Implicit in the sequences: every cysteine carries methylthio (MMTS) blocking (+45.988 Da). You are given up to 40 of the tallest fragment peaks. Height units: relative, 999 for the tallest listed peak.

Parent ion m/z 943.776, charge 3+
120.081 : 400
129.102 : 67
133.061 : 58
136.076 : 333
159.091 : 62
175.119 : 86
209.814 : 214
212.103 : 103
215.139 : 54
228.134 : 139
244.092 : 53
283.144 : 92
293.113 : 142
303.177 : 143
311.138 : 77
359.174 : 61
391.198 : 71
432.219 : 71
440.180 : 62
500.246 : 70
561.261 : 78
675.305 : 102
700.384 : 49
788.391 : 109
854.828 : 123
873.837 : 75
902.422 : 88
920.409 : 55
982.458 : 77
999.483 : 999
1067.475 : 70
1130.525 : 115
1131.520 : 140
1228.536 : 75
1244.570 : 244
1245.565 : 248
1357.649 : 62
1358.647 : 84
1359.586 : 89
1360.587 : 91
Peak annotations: {"175.119": "y1 +R", "303.177": "y2 +Q", "432.219": "y3 +E", "561.261": "y4 +E", "675.305": "y5 +N", "788.391": "y6 +L", "999.483": "y8 +PN", "500.246": "y8++", "1130.525": "y9 +M", "1244.570": "y10 +N", "1357.649": "y11 +L", "391.198": "b3 +FN(deam)K", "920.409": "b8", "1067.475": "b9 +F", "1359.586": "b11 +YE", "982.458": "y8-NH3", "212.103": "int. PN", "228.134": "int. LN", "244.092": "int. DQ", "283.144": "int. FY-CO", "293.113": "int. YE", "311.138": "int. FY", "359.174": "int. LNM", "440.180": "int. FYE", "120.081": "F immonium", "136.076": "Y immonium", "1131.520": "y9 isotope", "1245.565": "y10 isotope", "1358.647": "y11 isotope", "1360.587": "b11 isotope"}
Candidates:
  FN(deam)KDQQSAFYEILNMPNLNEEQR: 80%
  FNKDQQ(deam)SAFYEILNMPNLNEEQR: 5%
  FNKDQ(deam)QSAFYEILNMPNLNEEQR: 5%
Same sequence; the site is what is uncertain.
Organism: Staphylococcus aureus
Precursor neutral mass: 2828.306 Da

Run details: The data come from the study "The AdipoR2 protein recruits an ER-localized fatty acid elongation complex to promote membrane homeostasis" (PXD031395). The study covers Caenorhabditis elegans and Homo sapiens. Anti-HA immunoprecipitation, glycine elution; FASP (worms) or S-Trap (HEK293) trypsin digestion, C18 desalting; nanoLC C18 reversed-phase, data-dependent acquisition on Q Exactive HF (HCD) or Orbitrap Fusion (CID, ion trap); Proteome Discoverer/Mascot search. Conditions of this sample: strain: HEK293; material: cells; extract: anti-HA immunoprecipitate; method: Q Exactive HF, HCD. Digested with trypsin. Fragmentation was done with HCD.